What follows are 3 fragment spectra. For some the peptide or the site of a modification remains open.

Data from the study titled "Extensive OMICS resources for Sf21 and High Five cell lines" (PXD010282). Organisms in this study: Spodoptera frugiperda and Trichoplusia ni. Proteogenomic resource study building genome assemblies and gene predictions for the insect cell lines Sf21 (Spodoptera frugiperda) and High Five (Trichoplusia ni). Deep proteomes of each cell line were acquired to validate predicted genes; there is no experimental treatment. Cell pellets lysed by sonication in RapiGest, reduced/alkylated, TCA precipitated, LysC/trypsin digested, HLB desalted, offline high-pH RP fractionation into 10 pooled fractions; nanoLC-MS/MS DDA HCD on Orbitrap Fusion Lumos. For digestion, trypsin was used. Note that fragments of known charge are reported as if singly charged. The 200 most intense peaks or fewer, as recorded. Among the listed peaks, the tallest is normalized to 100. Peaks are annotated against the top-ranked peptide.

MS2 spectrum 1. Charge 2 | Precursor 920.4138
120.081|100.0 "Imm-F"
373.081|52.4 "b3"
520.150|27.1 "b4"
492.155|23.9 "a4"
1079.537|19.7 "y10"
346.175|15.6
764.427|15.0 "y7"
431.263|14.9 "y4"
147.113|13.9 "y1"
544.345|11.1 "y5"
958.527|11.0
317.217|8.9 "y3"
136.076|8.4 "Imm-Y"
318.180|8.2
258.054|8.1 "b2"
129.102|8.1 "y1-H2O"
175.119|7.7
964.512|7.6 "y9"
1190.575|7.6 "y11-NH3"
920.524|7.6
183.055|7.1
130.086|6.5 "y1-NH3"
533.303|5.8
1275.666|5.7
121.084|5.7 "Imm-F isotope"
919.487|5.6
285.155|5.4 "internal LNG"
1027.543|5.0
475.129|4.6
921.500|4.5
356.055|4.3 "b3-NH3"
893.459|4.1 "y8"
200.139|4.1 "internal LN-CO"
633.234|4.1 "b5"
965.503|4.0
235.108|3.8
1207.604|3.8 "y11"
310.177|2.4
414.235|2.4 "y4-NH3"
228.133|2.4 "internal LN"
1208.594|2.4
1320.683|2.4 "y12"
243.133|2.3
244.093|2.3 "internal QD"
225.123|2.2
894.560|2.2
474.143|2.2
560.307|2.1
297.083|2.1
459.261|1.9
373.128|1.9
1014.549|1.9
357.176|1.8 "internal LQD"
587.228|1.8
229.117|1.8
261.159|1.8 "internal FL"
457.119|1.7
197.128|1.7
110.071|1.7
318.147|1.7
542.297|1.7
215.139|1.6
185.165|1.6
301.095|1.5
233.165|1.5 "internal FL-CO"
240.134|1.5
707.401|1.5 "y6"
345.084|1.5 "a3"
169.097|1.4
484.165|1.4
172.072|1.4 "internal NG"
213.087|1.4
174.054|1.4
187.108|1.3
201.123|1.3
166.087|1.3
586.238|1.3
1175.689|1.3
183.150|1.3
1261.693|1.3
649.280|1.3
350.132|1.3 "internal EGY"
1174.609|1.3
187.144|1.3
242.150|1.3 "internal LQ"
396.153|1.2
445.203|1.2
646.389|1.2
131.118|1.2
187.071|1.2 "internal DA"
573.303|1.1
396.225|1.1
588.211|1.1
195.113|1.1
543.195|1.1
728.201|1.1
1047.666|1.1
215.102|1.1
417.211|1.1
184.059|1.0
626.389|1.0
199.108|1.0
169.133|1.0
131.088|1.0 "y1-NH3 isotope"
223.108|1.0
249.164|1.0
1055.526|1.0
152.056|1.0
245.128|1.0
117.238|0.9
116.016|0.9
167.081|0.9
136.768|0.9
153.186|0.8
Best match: C[+57.0215]N[-17.0265]DFLQDAEGYLNGLK, leaning, 75%
Neutral mass: 1838.813 Da

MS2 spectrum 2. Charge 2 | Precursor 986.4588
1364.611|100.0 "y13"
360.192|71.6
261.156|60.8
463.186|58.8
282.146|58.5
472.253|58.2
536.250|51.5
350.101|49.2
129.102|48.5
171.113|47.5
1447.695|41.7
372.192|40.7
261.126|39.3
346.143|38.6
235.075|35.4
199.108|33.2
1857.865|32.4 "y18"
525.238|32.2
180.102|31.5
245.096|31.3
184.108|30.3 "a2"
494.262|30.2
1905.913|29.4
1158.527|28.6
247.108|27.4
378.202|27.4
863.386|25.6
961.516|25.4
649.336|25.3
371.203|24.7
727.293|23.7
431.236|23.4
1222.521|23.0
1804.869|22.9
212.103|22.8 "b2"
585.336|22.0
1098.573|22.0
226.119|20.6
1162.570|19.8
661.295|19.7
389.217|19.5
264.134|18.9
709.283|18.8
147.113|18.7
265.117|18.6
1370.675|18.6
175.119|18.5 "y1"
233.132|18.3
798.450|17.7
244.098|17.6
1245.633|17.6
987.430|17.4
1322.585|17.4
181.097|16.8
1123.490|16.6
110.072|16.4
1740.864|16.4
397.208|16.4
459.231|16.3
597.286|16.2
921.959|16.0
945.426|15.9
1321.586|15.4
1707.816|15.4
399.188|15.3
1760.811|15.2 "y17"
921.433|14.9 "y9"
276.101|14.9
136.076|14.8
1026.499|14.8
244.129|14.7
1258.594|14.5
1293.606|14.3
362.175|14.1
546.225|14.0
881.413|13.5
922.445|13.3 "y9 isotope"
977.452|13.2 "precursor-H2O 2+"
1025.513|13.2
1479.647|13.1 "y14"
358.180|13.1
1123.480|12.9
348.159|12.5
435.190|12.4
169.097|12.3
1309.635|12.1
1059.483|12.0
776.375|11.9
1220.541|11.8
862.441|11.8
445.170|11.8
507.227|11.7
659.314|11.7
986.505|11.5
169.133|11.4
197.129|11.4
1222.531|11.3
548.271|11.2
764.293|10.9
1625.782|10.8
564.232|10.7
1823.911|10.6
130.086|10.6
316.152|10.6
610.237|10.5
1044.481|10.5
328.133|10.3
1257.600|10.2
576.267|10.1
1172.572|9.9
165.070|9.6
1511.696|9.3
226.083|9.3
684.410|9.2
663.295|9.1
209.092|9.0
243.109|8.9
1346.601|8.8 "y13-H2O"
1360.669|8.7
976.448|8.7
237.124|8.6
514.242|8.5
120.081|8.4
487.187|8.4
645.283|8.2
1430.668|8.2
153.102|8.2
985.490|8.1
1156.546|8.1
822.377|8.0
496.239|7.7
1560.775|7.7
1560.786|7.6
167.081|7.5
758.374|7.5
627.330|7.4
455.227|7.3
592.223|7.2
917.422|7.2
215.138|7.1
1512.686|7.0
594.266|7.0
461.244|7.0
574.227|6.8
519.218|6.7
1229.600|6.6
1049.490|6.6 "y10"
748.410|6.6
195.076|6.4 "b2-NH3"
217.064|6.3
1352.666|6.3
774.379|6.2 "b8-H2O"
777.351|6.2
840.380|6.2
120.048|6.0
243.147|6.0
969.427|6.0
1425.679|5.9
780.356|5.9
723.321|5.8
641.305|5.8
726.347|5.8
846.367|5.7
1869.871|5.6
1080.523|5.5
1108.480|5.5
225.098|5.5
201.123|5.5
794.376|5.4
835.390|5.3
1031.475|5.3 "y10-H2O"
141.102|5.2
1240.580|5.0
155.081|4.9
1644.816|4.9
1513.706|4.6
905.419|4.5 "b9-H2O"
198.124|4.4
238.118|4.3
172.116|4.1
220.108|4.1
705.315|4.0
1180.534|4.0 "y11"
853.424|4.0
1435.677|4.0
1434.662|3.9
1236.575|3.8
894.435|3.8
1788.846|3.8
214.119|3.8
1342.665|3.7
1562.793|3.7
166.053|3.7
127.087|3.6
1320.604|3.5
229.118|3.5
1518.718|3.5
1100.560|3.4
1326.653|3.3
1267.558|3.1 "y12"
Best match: NPPALDPSMQGSSLTEGN[+0.9840]R, tentative, 55%
Neutral mass: 1970.903 Da

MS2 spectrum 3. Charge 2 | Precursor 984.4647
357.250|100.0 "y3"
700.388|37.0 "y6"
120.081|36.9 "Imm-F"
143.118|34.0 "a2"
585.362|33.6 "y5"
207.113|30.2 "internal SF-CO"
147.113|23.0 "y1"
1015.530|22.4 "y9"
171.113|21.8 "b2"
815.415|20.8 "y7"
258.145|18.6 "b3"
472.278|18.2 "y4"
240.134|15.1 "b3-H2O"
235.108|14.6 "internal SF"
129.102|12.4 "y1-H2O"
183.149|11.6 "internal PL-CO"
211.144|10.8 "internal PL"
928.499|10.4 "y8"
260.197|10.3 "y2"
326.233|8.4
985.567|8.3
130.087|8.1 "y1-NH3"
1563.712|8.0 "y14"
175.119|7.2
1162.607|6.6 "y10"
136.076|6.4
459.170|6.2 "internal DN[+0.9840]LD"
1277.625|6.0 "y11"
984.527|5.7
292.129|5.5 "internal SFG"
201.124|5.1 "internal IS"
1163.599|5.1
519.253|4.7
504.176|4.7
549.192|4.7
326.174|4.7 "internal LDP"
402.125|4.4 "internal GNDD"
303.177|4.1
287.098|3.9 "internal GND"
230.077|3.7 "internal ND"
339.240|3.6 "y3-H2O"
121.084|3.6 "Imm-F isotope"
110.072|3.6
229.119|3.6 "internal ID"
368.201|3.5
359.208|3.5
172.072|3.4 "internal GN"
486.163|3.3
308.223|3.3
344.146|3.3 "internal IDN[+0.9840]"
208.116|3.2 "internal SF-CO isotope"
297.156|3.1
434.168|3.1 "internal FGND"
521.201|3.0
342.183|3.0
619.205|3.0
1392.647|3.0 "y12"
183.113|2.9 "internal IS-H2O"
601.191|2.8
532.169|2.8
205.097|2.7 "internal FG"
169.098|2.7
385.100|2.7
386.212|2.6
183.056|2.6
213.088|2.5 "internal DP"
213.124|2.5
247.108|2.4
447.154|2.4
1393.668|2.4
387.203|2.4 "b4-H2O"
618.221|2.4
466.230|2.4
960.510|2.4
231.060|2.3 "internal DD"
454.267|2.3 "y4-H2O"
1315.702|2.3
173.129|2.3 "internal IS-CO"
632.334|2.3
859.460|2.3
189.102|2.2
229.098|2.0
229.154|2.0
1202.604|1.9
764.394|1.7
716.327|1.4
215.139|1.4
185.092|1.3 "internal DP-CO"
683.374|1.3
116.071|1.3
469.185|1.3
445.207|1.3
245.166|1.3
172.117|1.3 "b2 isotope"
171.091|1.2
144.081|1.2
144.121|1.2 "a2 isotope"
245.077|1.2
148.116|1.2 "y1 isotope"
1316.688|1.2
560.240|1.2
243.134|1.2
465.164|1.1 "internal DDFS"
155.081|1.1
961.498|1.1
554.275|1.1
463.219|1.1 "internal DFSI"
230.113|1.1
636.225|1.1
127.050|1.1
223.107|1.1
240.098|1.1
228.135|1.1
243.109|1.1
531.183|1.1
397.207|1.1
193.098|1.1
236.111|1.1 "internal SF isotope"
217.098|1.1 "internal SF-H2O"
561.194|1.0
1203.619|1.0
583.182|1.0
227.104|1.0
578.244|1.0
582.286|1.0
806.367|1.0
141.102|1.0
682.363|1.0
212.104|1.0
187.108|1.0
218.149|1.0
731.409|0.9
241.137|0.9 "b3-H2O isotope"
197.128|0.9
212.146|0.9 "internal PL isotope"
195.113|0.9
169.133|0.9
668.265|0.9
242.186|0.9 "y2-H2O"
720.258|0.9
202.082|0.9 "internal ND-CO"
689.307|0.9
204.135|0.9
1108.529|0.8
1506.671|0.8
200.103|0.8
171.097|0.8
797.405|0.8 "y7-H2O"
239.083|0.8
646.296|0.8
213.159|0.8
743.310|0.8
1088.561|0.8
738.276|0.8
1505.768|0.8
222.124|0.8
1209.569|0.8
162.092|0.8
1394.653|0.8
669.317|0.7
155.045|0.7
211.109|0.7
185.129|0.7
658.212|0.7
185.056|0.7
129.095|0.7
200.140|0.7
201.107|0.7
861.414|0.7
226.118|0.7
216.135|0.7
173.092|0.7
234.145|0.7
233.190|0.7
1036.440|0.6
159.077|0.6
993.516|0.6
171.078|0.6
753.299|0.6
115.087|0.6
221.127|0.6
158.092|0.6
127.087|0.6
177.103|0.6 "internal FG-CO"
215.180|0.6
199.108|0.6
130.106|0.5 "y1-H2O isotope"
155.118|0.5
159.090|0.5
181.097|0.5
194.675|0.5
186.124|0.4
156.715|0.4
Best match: GISFGNDDFSIDN[+0.9840]LDPLK, confident, 99%
Modifications: deamidation on N13 | Neutral mass: 1966.915 Da | Residues whose order the peaks leave open: G1-I2, G5-N6